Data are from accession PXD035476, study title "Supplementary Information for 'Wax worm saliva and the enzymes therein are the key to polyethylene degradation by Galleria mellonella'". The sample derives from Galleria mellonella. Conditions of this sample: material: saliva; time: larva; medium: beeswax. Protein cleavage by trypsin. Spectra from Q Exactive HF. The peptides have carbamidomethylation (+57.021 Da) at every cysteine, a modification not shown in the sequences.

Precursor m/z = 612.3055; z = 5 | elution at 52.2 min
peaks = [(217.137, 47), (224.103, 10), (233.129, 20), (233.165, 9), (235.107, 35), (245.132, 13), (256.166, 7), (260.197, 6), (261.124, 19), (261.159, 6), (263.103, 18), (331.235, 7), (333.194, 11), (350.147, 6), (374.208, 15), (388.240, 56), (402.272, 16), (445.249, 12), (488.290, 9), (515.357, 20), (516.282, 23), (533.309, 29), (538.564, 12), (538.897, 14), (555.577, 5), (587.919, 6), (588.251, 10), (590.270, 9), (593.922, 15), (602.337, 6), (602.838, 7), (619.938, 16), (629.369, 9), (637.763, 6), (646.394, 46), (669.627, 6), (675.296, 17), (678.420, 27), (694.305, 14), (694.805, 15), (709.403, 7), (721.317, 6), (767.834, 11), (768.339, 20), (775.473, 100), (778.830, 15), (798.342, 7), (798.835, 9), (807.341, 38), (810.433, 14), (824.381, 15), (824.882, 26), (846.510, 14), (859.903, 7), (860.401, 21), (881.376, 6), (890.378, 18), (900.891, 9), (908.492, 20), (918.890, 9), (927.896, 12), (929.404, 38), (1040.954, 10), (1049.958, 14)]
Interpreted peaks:
- y2, 260.197
- y3, 331.235
- y4, 402.272
- y5, 515.357
- y6, 678.420
- y7, 775.473
- y7^2, 388.240
- y8, 846.510
- y13^2, 629.369
- b2, 245.132
- b16^2, 900.891
- b17^2, 929.404
- b17^3, 619.938
- b20^2, 1049.958
- b20-H2O^2, 1040.954
- a2, 217.137
- LAA internal, 256.166
- PHD internal, 350.147
- PYL internal, 374.208
- PYLAA internal, 516.282
First choice: MLPHDAHAIGNHEFDDGPSGLAPYLAALK
Conf.: probable, 90%
PTMs: none; Precursor error: +3.2 ppm; Share of listed intensity explained: 42%; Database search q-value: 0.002